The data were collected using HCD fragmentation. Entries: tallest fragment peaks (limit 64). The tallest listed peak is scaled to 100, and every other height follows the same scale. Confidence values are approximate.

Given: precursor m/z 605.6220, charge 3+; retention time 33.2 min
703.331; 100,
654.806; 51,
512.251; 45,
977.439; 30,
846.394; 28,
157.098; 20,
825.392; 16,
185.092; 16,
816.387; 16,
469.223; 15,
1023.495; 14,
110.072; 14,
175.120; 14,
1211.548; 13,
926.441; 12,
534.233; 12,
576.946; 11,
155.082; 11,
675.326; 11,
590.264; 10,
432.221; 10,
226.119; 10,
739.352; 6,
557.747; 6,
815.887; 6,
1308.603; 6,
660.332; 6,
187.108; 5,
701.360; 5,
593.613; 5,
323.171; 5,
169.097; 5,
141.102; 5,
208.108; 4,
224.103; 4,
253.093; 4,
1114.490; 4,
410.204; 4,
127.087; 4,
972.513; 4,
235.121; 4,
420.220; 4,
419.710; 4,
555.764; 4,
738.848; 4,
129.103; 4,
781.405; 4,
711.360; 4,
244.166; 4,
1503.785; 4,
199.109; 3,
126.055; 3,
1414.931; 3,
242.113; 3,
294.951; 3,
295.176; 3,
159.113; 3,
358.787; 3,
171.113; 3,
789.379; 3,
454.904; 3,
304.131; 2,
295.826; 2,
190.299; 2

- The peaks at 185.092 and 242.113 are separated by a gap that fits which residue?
  Difference 57.021, in line with glycine (G) (residue mass 57.021).

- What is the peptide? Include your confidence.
  SPGPAPPPHMGELDQER (prob. 99%)

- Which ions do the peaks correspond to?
  703.331 = y12++ | 654.806 = y11++ | 977.439 = y8 | 846.394 = y7 | 157.098 = a2 | 185.092 = b2 | 110.072 = immonium H | 175.120 = y1 | 1211.548 = y10 | 155.082 = internal-PG | 432.221 = y3 | 226.119 = internal-GPA | 739.352 = y13++ 13C | 557.747 = y9++ | 815.887 = y15++ | 1308.603 = y11 | 660.332 = y5 | 701.360 = b8 | 323.171 = internal-PGPA | 169.097 = internal-PA | 141.102 = internal-PA-CO | 224.103 = b3-H2O | 1114.490 = y9 | 410.204 = b5 | 127.087 = internal-PG-CO | 235.121 = internal-PH | 419.710 = b9++ | 738.848 = y13++ | 242.113 = b3 | 789.379 = y6